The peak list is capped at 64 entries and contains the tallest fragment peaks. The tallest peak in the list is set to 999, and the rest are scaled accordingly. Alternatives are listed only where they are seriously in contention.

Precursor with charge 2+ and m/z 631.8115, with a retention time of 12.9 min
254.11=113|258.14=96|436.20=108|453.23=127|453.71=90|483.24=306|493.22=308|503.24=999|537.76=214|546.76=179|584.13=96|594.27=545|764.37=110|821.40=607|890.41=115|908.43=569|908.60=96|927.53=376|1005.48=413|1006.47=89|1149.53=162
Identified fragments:
- 258.14: b3
- 436.20: y3
- 493.22: y4
- 503.24: y9(2+)
- 537.76: y10-H2O(2+)
- 546.76: y10(2+)
- 594.27: y5
- 764.37: y6
- 821.40: y7
- 890.41: y8-H2O
- 908.43: y8
- 1005.48: y9
- 1149.53: y11
Top hit: LGSPSGK(ac)TGTC(cam)R (prob. 0.99)
Mods: acetylation on K7 and carbamidomethylation on C11 | Formula: C50H87N17O19S | Theoretical neutral mass: 1261.6085 Da | Explained intensity: 77% | Protein's organism: Homo sapiens | Neutral mass: 1261.608 Da | Stretches of unproven order: T10-R12

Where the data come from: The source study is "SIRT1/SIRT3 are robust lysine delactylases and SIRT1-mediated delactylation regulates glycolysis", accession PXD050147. This sample is of Homo sapiens origin. Recorded for this sample: strain: HepG2; material: cells; health: hepatoblastoma; genotype: wild type; extract: lysine acetylation peptide enrichment (pan anti-Kac). The peptides come from proteins digested with trypsin. Peptides were fragmented with HCD and the spectra were recorded on Q Exactive HF.